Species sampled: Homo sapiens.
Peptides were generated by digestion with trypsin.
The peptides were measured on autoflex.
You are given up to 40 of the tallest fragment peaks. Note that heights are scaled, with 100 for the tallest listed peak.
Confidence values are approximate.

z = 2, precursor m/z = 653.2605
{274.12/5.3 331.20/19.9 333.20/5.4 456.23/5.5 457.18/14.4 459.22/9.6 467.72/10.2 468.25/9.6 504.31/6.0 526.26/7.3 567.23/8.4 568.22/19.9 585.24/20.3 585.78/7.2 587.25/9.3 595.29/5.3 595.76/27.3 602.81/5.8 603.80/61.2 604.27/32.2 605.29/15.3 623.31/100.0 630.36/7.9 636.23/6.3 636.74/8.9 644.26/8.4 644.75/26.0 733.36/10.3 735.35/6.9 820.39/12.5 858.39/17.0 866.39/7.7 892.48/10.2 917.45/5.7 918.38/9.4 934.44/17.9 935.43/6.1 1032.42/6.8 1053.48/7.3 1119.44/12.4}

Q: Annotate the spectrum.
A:
526.26	y5
623.31	y6 +P
918.38	y8 +S[+79.9663]Q
1032.42	y9 +N
1119.44	y10 +S
274.12	b2 +WS
733.36	y7-18
820.39	y8-98
934.44	y9-98
467.72	y9-98^2
457.18	b4-98
585.24	b5-98
604.27	prec-98^2
644.26	prec-18^2
644.75	prec-17^2
468.25	internal-PADLA

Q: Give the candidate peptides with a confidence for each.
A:
1. WSNS[+79.9663]QPADLAH, 99%

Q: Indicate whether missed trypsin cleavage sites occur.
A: No site was missed.

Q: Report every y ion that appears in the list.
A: y5, y6, y8, y9 and y10.